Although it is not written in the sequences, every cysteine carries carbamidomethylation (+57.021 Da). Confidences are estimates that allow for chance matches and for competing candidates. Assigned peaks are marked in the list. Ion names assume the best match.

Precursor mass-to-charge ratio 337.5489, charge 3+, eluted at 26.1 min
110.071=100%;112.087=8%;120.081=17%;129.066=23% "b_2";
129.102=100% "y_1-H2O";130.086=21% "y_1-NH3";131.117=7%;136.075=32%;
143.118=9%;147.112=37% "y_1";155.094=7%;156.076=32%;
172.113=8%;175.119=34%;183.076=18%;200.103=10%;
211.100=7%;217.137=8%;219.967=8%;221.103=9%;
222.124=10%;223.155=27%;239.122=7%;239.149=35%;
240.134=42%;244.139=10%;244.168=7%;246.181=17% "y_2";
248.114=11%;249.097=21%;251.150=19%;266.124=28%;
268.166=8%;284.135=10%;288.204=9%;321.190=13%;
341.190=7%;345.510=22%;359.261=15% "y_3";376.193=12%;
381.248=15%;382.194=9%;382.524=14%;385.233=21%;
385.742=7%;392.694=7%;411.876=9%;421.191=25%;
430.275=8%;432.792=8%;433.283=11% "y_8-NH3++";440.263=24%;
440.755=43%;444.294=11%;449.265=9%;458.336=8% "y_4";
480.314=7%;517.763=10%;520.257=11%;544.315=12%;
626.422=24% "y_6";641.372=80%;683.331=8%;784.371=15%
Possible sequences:
- GAQKPAVLVK (confidence 90%)
Modified residues: none; Formula: C46H83N13O12; Calculated mass: 1009.6284 Da; Bonds covered: 6 of 9; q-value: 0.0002; Protein match: Dihydroorotate dehydrogenase (quinone), mitochondrial (Dhodh, G3HAH3); Protein positions: 245-254; Neutral mass: 1009.625 Da

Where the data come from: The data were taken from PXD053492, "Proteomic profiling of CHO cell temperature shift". The biological source of the sample is Cricetulus griseus. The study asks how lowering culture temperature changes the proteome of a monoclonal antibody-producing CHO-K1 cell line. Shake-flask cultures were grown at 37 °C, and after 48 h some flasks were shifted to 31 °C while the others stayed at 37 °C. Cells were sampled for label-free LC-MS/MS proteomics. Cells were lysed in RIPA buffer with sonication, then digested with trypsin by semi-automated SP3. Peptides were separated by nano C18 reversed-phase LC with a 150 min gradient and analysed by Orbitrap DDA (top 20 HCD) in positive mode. Conditions of this sample: strain: CHO-K1 (monoclonal antibody producing); material: cells; medium: SFM-II; treatment: temperature shift to 31 °C. The protease here was trypsin. Acquisition details: instrument Orbitrap Eclipse, fragmentation HCD.